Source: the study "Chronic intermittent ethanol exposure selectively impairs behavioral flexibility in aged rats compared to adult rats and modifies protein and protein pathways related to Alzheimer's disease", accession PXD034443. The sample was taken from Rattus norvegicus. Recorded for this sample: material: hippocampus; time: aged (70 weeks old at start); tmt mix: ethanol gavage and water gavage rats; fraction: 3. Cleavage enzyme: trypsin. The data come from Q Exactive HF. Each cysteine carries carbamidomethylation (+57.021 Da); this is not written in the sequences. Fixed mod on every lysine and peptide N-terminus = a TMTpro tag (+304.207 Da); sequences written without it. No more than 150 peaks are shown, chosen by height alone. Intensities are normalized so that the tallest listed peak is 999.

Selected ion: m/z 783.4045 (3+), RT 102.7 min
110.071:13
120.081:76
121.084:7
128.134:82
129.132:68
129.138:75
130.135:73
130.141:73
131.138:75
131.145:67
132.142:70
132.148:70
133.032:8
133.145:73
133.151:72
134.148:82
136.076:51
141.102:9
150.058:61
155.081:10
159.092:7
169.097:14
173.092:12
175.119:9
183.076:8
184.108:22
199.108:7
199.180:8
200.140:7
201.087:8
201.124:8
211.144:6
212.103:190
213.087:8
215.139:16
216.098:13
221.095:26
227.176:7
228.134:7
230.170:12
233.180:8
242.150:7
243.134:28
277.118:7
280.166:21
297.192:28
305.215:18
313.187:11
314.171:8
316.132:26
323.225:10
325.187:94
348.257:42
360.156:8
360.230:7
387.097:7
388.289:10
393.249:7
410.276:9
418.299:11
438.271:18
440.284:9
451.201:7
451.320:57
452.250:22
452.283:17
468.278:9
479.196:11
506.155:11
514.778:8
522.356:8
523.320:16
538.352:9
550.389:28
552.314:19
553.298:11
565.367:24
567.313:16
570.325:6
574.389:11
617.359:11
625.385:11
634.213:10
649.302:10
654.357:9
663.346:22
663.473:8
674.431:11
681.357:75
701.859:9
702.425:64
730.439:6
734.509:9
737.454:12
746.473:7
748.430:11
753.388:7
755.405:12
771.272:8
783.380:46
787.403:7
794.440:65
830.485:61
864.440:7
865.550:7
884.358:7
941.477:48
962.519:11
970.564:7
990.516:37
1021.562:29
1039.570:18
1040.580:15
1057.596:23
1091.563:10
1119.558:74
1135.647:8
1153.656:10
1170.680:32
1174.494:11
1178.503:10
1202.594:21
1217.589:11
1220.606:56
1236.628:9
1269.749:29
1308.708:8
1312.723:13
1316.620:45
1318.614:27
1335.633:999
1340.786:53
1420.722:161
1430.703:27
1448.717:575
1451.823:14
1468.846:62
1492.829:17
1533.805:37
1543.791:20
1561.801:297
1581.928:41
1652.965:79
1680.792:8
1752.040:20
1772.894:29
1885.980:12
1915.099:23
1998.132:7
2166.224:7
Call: FLHQCETDIIPNILEAM
Match confidence: very strong, 99%
Chemical formula: C98[13C]7H167N23[15N]2O31S2
Calculated mass: 2347.1877 Da
Protein: Mitochondrial import inner membrane translocase subunit TIM44 (Timm44, O35094)
Position in protein: 316-332
Protein's organism: Rattus norvegicus
Residues the ladder does not order: P11-N12, L14-E15
Peak labels: 110.071 imm. H | 120.081 imm. F | 121.084 imm. F isotope | 128.134 tag reporter | 129.132 tag reporter | 129.138 tag reporter | 130.135 tag reporter | 130.141 tag reporter | 131.138 tag reporter | 131.145 tag reporter | 132.142 tag reporter | 132.148 tag reporter | 133.145 tag reporter | 133.151 tag reporter | 134.148 tag reporter | 150.058 y1 | 173.092 internal-EA-CO | 183.076 internal-EA-H2O | 184.108 internal-PN-CO | 199.180 internal-II-CO | 200.140 internal-NI-CO | 201.087 internal-EA | 211.144 internal-IP | 212.103 internal-PN | 215.139 internal-LE-CO | 221.095 y2 | 227.176 internal-II | 228.134 internal-NI | 243.134 internal-LE | 305.215 whole tag | 314.171 internal-LEA | 325.187 internal-IPN | 438.271 internal-IIPN | 452.283 b1 | 506.155 internal-CETD | 565.367 b2 | 567.313 internal-PNILE | 674.431 a3 | 702.425 b3 | 787.403 y7 | 830.485 b4 | 962.519 a5 | 990.516 b5 | 1091.563 b16-NH3++ | 1119.558 b6 | 1202.594 b7-H2O | 1220.606 b7 | 1318.614 b8-NH3 | 1335.633 b8 | 1420.722 a9 | 1430.703 b9-H2O | 1448.717 b9 | 1533.805 a10 | 1543.791 b10-H2O | 1561.801 b10 | 1772.894 b12 | 1885.980 b13